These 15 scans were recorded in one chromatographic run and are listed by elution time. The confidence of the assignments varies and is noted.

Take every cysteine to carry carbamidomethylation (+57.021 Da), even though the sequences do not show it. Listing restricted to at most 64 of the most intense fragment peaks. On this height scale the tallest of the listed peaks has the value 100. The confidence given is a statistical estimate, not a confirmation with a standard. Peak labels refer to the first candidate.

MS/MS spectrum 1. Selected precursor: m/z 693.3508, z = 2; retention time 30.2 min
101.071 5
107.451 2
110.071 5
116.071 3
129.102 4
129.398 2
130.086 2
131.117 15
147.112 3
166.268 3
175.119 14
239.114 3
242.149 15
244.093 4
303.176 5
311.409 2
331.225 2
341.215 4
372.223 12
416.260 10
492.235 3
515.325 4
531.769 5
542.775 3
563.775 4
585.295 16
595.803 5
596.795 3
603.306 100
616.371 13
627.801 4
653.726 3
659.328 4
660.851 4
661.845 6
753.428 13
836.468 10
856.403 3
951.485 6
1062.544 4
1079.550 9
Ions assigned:
175.119 y1 +R
303.176 y2 +Q
416.260 y3 +L
515.325 y4 +V
616.371 y5 +T
753.428 y6 +H
242.149 b2 +LQ
836.468 y7-CH4SO
1079.550 y9-CH4SO
563.775 y9-NH3²⁺
627.801 y10-NH3²⁺
596.795 b10-H2O²⁺
660.851 prec-CH4SO²⁺
341.215 internal VLQ
101.071 imm(Q)
110.071 imm(H)
Shortlist:
#1 LQQDM(ox)HTVLQR as its M+1 isotope - strong, 90%
#2 LQQ(deam)DM(ox)HTVLQR - very weak, 5%
The extra dalton could be deamidation or an isotope peak.
Matched intensity: 36%
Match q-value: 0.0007

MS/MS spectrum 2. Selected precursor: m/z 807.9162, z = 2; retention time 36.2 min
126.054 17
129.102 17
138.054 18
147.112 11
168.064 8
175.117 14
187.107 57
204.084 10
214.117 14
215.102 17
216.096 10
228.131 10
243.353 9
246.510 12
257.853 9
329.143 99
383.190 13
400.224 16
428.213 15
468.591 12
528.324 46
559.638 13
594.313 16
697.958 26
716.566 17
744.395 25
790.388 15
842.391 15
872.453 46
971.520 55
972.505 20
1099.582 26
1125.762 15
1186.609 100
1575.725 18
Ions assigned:
147.112 y1 +K
528.324 y4 +PQR
744.395 y6 +SE
872.453 y7 +Q
971.520 y8 +V
1099.582 y9 +Q
1186.609 y10 +S
215.102 b2 +DV
329.143 b3 +N
428.213 b4 +V
129.102 y1-H2O
187.107 a2
214.117 internal VN
216.096 internal SQ
228.131 internal QV
Shortlist:
#1 DVNVSQVQSEPQRK as its M+1 isotope - very strong, 99%
Matched intensity: 65%
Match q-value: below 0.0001

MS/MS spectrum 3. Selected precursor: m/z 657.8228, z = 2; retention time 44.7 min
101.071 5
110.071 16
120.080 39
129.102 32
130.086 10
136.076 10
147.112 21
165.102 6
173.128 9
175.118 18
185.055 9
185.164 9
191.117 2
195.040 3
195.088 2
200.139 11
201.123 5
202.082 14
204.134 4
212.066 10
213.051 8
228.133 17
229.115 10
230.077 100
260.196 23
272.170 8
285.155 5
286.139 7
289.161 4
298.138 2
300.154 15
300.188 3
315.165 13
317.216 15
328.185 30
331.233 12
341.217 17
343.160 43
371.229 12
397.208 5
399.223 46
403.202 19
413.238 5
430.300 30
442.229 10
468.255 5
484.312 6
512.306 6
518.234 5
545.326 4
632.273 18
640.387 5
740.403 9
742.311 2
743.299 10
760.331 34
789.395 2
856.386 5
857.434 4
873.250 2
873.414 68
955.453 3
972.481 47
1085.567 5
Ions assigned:
175.118 y1 +R
289.161 y2 +N
403.202 y3 +N
518.234 y4 +D
632.273 y5 +N
760.331 y6 +Q
873.414 y7 +I
972.481 y8 +V
1085.567 y9 +I
230.077 b2 +N(deam)N
343.160 b3 +I
442.229 b4 +V
743.299 y6-NH3
856.386 y7-NH3
955.453 y8-NH3
212.066 b2-H2O
213.051 b2-NH3
202.082 a2
315.165 a3
200.139 internal NI-CO
228.133 internal NI
341.217 internal VIQ
101.071 imm(Q)
Shortlist:
#1 N(deam)NIVIQNDNNR - moderate, 65%
#2 NN(deam)IVIQNDNNR - very weak, 35%
The fragments leave the site open.

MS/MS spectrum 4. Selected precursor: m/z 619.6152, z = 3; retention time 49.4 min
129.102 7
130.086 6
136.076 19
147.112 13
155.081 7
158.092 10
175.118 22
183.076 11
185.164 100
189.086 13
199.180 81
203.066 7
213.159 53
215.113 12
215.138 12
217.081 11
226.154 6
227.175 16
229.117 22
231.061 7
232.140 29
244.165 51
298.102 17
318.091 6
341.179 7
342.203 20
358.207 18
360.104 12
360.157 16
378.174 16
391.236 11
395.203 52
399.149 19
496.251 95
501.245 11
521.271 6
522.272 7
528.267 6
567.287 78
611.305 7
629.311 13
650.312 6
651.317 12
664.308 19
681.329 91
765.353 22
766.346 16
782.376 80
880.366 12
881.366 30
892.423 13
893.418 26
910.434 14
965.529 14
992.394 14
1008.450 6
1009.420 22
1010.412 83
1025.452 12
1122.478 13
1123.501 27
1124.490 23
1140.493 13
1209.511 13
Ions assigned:
175.118 y1 +R
232.140 y2 +G
395.203 y3 +Y
496.251 y4 +T
567.287 y5 +A
681.329 y6 +N
782.376 y7 +T
910.434 y8 +Q
1025.452 y9 +D
1140.493 y10 +D
213.159 b2 +IV
342.203 b3 +E
528.267 b5 +AD
629.311 b6 +T
158.092 y1-NH3
215.113 y2-NH3
378.174 y3-NH3
664.308 y6-NH3
765.353 y7-NH3
892.423 y8-H2O
1122.478 y10-H2O
1209.511 y11-H2O
611.305 b6-H2O
185.164 a2
189.086 internal TS
203.066 internal SD
217.081 internal DT
229.117 internal VE
231.061 internal DD
318.091 internal SDD
136.076 imm(Y)
Shortlist:
#1 IVEADTSDDQTNATYGR as its M+1 isotope - very strong, 99%
Matched intensity: 59%
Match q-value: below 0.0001

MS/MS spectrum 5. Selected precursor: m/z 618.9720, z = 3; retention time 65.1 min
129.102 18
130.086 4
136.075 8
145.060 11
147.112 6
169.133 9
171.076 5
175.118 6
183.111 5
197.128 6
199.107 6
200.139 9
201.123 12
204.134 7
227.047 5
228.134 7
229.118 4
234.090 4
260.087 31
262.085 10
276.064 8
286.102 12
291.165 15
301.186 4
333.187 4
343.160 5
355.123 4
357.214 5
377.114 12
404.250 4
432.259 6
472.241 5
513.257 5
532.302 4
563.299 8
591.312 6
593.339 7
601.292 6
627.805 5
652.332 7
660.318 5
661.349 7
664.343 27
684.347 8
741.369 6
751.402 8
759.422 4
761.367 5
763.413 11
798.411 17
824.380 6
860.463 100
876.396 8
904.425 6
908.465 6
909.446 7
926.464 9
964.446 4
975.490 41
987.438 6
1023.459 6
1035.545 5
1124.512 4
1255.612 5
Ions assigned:
147.112 y1 +K
204.134 y2 +G
291.165 y3 +S
404.250 y4 +I
532.302 y5 +Q
661.349 y6 +E
798.411 y7 +H
926.464 y8 +Q
627.805 y11²⁺ +DNV
684.347 y12²⁺ +L
741.369 y13²⁺ +N
145.060 b2 +SG
260.087 b3 +D
129.102 y1-H2O
130.086 y1-NH3
909.446 y8-NH3
343.160 internal DLN
Shortlist:
#1 SGDLNLDNVQHEQISGK as its M+1 isotope - very strong, 99%
Matched intensity: 27%
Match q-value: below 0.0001

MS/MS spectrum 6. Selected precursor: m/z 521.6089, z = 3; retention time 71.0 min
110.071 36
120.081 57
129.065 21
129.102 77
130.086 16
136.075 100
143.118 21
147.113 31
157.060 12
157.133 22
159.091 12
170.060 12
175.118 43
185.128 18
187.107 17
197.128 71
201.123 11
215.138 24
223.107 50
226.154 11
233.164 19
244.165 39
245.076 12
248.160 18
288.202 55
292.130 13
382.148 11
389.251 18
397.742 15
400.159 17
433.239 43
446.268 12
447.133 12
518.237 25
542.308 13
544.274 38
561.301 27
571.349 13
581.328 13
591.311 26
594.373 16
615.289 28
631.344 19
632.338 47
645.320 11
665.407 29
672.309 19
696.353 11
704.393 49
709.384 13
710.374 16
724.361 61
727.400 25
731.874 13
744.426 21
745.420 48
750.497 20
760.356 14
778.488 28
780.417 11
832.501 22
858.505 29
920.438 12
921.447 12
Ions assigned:
175.118 y1 +R
288.202 y2 +L
389.251 y3 +T
591.311 y5 +SD
704.393 y6 +L
832.501 y7 +K
696.353 y12²⁺
731.874 y13²⁺ +A
143.118 a2
Shortlist:
#1 VASDEDLKLSDTLR as its M+1 isotope - very strong, 99%
Matched intensity: 15%
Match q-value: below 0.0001

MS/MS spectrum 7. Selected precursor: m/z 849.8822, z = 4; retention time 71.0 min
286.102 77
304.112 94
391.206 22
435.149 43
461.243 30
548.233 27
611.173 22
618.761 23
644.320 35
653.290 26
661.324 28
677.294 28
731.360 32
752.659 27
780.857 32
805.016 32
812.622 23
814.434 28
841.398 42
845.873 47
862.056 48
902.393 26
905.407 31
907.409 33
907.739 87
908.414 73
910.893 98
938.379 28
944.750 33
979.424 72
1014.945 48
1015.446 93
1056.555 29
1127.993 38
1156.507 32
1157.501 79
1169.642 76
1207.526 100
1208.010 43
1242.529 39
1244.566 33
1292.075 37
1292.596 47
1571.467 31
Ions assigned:
461.243 y4
661.324 y6 +AE
1244.566 y11
780.857 y13²⁺ +CR
910.893 y15²⁺ +EM
979.424 y16²⁺ +H
653.290 y16³⁺
1014.945 y17²⁺ +A
1127.993 y19²⁺ +PE
1156.507 y20²⁺ +G
805.016 y21³⁺ +T
1292.075 y23²⁺ +GI
907.409 y24³⁺ +H
304.112 b3 +SSE
435.149 b4 +M
548.233 b5 +I
902.393 y15-NH3²⁺
286.102 b3-H2O
907.739 y24³⁺ iso1
1015.446 y17²⁺ iso1
Shortlist:
#1 SSEMIQHGITGPEAHEMCRPEEVEAEATNR as its M+1 isotope - very strong, 98%
Matched intensity: 50%
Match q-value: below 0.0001

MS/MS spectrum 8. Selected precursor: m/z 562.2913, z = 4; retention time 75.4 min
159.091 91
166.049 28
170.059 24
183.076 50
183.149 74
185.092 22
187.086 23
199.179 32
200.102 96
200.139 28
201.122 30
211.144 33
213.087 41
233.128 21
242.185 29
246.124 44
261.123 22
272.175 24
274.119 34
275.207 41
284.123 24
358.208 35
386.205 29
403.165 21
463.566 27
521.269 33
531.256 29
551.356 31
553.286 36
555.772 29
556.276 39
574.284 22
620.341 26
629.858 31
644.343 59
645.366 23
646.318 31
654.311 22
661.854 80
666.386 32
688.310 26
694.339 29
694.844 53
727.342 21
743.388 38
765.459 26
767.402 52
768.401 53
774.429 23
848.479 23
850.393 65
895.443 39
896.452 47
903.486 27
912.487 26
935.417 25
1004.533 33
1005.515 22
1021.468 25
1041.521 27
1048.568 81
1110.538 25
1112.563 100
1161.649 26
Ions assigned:
774.429 y6
553.286 y9²⁺ +TTE
646.318 y11²⁺ +DA
694.844 y12²⁺ +P
463.566 y12³⁺
242.185 b2 +IK
386.205 y3-H2O
727.342 b13-H2O²⁺
159.091 imm(W)
Shortlist:
#1 IKWLDSNPDATTEELKEQK as its M+1 isotope - strong, 90%
Matched intensity: 14%
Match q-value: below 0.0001

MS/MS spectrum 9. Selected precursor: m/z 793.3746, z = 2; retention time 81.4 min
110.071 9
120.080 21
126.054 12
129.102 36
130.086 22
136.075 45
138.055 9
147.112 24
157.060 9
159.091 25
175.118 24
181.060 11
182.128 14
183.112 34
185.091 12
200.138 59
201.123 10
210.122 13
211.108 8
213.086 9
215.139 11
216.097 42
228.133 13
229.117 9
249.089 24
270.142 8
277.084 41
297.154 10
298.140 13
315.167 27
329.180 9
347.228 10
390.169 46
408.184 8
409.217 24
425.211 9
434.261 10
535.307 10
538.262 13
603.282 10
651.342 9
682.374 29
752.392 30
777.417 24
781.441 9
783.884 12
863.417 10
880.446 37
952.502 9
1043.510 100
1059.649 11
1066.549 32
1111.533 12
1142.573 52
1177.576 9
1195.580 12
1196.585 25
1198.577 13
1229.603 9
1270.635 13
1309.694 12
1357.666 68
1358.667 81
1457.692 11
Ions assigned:
147.112 y1 +K
347.228 y3 +SL
434.261 y4 +S
535.307 y5 +T
682.374 y6 +F
781.441 y7 +V
952.502 y9 +GN
1066.549 y10 +N
1195.580 y11 +E
277.084 b2 +M(ox)E
390.169 b3 +L
129.102 y1-H2O
130.086 y1-NH3
1177.576 y11-H2O
213.086 b2-CH4SO
249.089 a2
120.080 imm(F)
1196.585 y11 iso1
Shortlist:
#1 M(ox)ELENGNVFTSSLK as its M+1 isotope - strong, 85%
#2 M(ox)ELEN(deam)GNVFTSSLK - very weak, 5%
The extra dalton could be deamidation or an isotope peak.
Matched intensity: 27%
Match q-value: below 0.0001

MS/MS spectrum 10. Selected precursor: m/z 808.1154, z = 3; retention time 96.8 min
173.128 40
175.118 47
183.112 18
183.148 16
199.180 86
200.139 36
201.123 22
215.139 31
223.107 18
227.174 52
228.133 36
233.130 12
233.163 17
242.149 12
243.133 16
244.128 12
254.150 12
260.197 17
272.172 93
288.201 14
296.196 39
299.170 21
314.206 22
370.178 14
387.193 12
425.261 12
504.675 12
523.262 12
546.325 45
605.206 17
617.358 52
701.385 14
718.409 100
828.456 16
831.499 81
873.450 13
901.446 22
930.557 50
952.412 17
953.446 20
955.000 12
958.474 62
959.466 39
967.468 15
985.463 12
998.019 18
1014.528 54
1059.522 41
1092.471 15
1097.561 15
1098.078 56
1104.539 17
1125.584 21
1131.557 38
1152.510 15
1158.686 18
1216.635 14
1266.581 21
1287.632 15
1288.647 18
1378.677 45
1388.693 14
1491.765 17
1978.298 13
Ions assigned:
260.197 y2 +LK
546.325 y5 +GTQ
617.358 y6 +A
718.409 y7 +T
831.499 y8 +I
930.557 y9 +V
1158.686 y11 +DI
998.019 y19²⁺
1098.078 y21²⁺ +SL
227.174 b2 +IL
314.206 b3 +S
1378.677 b13
1491.765 b14 +I
701.385 y7-NH3
828.456 y16-H2O²⁺
296.196 b3-H2O
199.180 a2
173.128 internal LS-CO
183.112 internal LS-H2O
201.123 internal LS
215.139 internal IT
242.149 internal QL
244.128 internal KD
Shortlist:
#1 ILSLSYAESGNKDIVITAGTQLK as its M+1 isotope - very strong, 99%
Matched intensity: 48%
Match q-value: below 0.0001

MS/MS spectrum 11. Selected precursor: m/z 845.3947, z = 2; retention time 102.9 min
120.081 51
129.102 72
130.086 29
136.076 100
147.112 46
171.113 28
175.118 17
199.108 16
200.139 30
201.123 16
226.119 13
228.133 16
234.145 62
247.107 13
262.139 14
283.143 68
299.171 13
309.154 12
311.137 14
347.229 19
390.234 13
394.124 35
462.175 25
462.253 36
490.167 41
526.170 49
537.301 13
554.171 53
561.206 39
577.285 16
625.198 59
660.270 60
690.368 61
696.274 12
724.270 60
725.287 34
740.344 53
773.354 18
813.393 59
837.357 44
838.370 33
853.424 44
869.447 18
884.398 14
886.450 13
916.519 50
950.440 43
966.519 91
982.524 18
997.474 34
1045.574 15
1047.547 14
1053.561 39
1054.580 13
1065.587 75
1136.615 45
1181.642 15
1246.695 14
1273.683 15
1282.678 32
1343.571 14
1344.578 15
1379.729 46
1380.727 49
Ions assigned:
147.112 y1 +K
234.145 y2 +S
347.229 y3 +L
462.253 y4 +D
577.285 y5 +D
740.344 y6 +Y
853.424 y7 +I
966.519 y8 +I
1065.587 y9 +V
1136.615 y10 +A
1273.683 y11 +H
554.171 b5
625.198 b6 +A
724.270 b7 +V
837.357 b8 +I
950.440 b9 +I
1343.571 b12 +YDD
129.102 y1-H2O
130.086 y1-NH3
490.167 b5-CH4SO
561.206 b6-CH4SO
660.270 b7-CH4SO
773.354 b8-CH4SO
526.170 a5
696.274 a7
813.393 prec-CH4SO²⁺
171.113 internal AV
201.123 internal LS
394.124 internal YDD
136.076 imm(Y)
1344.578 b12 iso1
Shortlist:
#1 DN(-nh3)GM(ox)HAVIIYDDLSK - moderate, 70%
#2 another sequence or form - very weak, 30%

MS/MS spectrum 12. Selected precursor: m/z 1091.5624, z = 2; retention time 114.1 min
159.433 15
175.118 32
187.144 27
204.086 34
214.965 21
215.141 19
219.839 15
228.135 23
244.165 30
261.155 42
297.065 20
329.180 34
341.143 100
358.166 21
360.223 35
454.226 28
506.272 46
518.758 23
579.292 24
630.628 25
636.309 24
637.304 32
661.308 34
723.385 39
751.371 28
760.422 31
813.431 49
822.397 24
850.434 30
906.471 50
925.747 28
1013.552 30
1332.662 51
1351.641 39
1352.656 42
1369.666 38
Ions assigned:
261.155 y2 +NK
360.223 y3 +V
813.431 y7
1013.552 y9 +SL
1332.662 y12 +GFD
215.141 b2 +TL
329.180 b3 +N
751.371 b7
850.434 b8 +V
1369.666 b13
518.758 b10-H2O²⁺
1351.641 b13-H2O
1352.656 b13-NH3
187.144 a2
228.135 internal LN
341.143 internal PDQ
454.226 internal LPDQ
Shortlist:
#1 TLNLN(deam)GHVGFDSLPDQLVNK - strong, 85%
#2 another sequence or form - very weak, 15%
Matched intensity: 54%
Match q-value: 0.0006

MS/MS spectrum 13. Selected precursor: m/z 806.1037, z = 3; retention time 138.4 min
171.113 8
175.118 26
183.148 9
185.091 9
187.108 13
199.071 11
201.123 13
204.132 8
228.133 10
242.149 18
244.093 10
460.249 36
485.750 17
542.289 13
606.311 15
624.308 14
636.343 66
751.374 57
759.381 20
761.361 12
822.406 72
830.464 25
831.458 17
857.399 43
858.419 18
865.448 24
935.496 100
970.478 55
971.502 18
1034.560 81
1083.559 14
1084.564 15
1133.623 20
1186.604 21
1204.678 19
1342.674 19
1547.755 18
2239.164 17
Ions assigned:
175.118 y1 +R
636.343 y5
751.374 y6 +D
822.406 y7 +A
935.496 y8 +I
1034.560 y9 +V
1133.623 y10 +V
1204.678 y11 +A
244.093 b3 +GAD
857.399 b8
970.478 b9 +I
485.750 b9²⁺
1083.559 b10 +L
542.289 b10²⁺
606.311 b11²⁺ +Q
171.113 internal AV
242.149 internal LQ
1084.564 b10 iso1
Shortlist:
#1 GADIKQEDILQAVVIADTFNVR as its M+1 isotope - very strong, 99%
Matched intensity: 66%
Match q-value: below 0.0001

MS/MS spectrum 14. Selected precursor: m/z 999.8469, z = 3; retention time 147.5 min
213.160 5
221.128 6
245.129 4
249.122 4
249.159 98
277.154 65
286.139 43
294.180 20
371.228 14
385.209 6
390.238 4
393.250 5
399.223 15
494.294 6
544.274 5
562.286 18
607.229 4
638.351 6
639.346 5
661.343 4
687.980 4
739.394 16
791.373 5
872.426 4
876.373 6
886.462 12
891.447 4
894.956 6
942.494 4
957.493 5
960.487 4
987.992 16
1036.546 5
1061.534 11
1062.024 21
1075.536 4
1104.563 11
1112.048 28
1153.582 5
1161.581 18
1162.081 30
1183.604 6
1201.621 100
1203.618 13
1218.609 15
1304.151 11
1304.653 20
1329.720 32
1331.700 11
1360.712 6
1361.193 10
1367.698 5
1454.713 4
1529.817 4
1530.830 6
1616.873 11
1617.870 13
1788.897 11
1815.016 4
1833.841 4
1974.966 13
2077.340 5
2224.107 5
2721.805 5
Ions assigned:
294.180 y2 +FK
393.250 y3 +V
494.294 y4 +T
638.351 y6 +GS
739.394 y7 +T
886.462 y8 +F
957.493 y9 +A
1104.563 y10 +F
1201.621 y11 +P
1329.720 y12 +K
1529.817 y14 +SI
1616.873 y15 +S
1788.897 y17 +GD
894.956 y17²⁺
1974.966 y19 +GE
987.992 y19²⁺
1061.534 y20²⁺ +F
1112.048 y21²⁺ +T
1161.581 y22²⁺ +V
1304.151 y25²⁺ +GDI
1360.712 y26²⁺ +L
277.154 b2 +YL
390.238 b3 +L
562.286 b5 +GD
1183.604 y11-H2O
544.274 b5-H2O
249.159 a2
213.160 internal IV
221.128 internal TF-CO
245.129 internal PF
249.122 internal TF
286.139 internal LGD
385.209 internal GDIV
399.223 internal LLGD
1162.081 y22²⁺ iso1
1304.653 y25²⁺ iso1
1530.830 y14 iso1
1617.870 y15 iso1
Shortlist:
#1 YLLGDIVTFGEGDSSIKPFAFTGSTVFK as its M+1 isotope - very strong, 99%
Matched intensity: 80%
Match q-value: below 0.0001

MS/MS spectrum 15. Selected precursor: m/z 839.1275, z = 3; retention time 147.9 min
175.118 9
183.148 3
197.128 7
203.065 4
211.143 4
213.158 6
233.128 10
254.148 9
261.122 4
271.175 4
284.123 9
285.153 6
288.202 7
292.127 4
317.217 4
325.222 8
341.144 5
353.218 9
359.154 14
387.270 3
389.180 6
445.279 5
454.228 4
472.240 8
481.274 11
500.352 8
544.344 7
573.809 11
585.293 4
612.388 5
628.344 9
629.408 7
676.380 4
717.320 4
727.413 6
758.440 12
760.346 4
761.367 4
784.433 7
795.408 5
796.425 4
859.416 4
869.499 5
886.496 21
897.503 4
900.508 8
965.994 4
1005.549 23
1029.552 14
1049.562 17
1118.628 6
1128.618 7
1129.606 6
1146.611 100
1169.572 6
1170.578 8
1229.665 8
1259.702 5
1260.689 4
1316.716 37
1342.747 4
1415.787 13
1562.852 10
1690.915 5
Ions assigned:
175.118 y1 +R
288.202 y2 +L
387.270 y3 +V
500.352 y4 +L
758.440 y6 +EE
886.496 y7 +Q
1049.562 y8 +Y
1146.611 y9 +P
573.809 y9²⁺
1259.702 y10 +L
1316.716 y11 +G
1415.787 y12 +V
1562.852 y13 +F
1690.915 y14 +Q
203.065 b2 +DS
359.154 b4 +VG
472.240 b5 +L
271.175 y2-NH3
284.123 b3-H2O
341.144 b4-H2O
454.228 b5-H2O
183.148 internal LP-CO
197.128 internal PV
211.143 internal LP
213.158 internal LV
233.128 internal PY-CO
254.148 internal PVG
261.122 internal PY
285.153 internal GVQ
292.127 internal YQ
353.218 internal PVGV
389.180 internal PYQ
481.274 internal PVGVQ
628.344 internal PVGVQF
760.346 internal PYQEEL
Shortlist:
#1 DSVGLPVGVQFVGLPYQEELVLR as its M+1 isotope - very strong, 99%
Matched intensity: 68%
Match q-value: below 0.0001

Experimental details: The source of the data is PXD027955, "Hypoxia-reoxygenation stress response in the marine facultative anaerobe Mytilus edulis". Sample from Mytilus edulis. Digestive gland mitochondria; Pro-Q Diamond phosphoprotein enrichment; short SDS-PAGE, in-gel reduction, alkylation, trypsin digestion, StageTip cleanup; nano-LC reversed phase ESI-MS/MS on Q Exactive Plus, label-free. Sample details: material: digestive gland mitochondria; extract: phosphoprotein enrichment; treatment: hypoxia-reoxygenation (10 min anoxia, 15 min reoxygenation). Protease for the digest: trypsin.